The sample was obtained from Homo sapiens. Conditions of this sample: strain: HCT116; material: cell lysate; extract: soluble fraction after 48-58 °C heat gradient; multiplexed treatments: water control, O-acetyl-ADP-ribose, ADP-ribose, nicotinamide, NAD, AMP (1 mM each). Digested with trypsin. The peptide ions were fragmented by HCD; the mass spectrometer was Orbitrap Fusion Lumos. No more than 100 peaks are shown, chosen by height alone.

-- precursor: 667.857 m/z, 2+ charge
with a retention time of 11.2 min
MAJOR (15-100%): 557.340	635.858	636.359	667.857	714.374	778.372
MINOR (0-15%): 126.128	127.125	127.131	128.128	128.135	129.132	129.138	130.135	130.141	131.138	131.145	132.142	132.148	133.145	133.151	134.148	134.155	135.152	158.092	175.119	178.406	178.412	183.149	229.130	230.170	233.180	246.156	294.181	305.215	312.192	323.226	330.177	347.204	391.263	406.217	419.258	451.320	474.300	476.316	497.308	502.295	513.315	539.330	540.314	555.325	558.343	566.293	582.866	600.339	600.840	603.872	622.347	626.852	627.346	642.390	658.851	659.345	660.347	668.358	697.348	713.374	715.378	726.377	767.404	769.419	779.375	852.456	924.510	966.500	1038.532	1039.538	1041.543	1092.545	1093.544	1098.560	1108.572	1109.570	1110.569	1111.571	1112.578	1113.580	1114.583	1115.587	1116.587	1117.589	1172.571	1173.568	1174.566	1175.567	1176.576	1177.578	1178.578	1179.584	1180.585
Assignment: [TMTpro]-NM[Oxidation]PDPITAR - 0.99
PTMs: a TMTpro tag on the N-terminus and oxidation on M2
Chemical formula: C50[13C]7H96N14[15N]2O18S
Calculated mass: 1333.6985 Da
Matched intensity: 75%
Cleavages seen: 6 of 8
Species: Homo sapiens
Neutral mass: 1333.699 Da
What each peak is: 126.13 -> tag reporter; 127.13 -> tag reporter; 127.13 -> tag reporter; 128.13 -> tag reporter; 128.14 -> tag reporter; 129.13 -> tag reporter; 129.14 -> tag reporter; 130.14 -> tag reporter; 130.14 -> tag reporter; 131.14 -> tag reporter; 131.15 -> tag reporter; 132.14 -> tag reporter; 132.15 -> tag reporter; 133.15 -> tag reporter; 133.15 -> tag reporter; 134.15 -> tag reporter; 134.16 -> tag reporter; 135.15 -> tag reporter; 158.09 -> y1-17; 175.12 -> y1; 229.13 -> y2-17; 246.16 -> y2; 294.18 -> int(PIT-18); 305.22 -> tag ion; 312.19 -> int(PIT); 330.18 -> y3-17; 347.20 -> y3; 391.26 -> a1; 419.26 -> b1; 502.30 -> b2-64; 539.33 -> y5-18; 540.31 -> y5-17; 557.34 -> y5; 558.34 -> y5 isotope; 566.29 -> b2; 635.86 -> prec-64^2+; 636.36 -> prec-64^2+ isotope; 658.85 -> prec-18^2+; 667.86 -> prec^2+; 668.36 -> prec^2+ isotope; 714.37 -> b4-64; 715.38 -> b4-64 isotope; 769.42 -> y7; 778.37 -> b4; 779.38 -> b4 isotope; 852.46 -> y8-64; 924.51 -> b6-64